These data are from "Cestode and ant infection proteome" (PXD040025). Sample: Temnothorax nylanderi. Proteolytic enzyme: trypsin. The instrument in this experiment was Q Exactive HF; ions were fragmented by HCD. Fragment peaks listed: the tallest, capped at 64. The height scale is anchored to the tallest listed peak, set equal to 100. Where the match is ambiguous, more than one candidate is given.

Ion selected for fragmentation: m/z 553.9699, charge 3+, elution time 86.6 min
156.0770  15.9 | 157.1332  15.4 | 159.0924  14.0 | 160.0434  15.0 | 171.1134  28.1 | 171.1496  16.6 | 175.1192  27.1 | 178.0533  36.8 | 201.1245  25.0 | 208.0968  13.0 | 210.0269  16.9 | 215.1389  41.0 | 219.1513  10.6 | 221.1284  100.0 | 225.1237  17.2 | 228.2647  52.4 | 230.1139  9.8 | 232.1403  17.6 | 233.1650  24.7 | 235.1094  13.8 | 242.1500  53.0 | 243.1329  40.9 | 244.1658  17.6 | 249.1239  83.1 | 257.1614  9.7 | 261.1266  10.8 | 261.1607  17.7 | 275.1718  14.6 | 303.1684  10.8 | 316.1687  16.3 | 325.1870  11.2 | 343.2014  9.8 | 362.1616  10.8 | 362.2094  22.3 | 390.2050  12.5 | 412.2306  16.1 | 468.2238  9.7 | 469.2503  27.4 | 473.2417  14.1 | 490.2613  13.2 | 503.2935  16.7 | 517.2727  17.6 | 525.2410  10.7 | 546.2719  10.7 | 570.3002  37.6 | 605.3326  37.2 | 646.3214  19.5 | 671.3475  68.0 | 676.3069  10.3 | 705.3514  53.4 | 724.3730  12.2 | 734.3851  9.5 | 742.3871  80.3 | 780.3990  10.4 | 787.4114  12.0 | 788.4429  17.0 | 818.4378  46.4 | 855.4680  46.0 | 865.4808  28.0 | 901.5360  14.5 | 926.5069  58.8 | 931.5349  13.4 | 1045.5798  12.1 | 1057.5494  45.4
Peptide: IQTFIMALATTGHQK (very high, 99%)
Elemental formula: C74H122N20O21S | Calculated mass: 1658.8814 Da | Explained intensity: 37% | Cleavages seen: 12 of 14 | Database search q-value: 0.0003 | Protein match: Vitellogenin (DBV15_01195, A0A4S2JB42) | Location: 266-280 | Precursor neutral mass: 1658.888 Da
Ions assigned: y2 at 275.1718, y3 at 412.2306, y4 at 469.2503, y5 at 570.3002, y6 at 671.3475, y7 at 742.3871, y8 at 855.4680, y9 at 926.5069, y10 at 1057.5494, b2 at 242.1500, b3 at 343.2014, b4 at 490.2613, b6 at 734.3851, y2-H2O at 257.1614, y7-H2O at 724.3730, b2-NH3 at 225.1237, b3-H2O at 325.1870, b4-NH3 at 473.2417, b7-H2O at 787.4114, int. IMA at 316.1687, int. TFI at 362.2094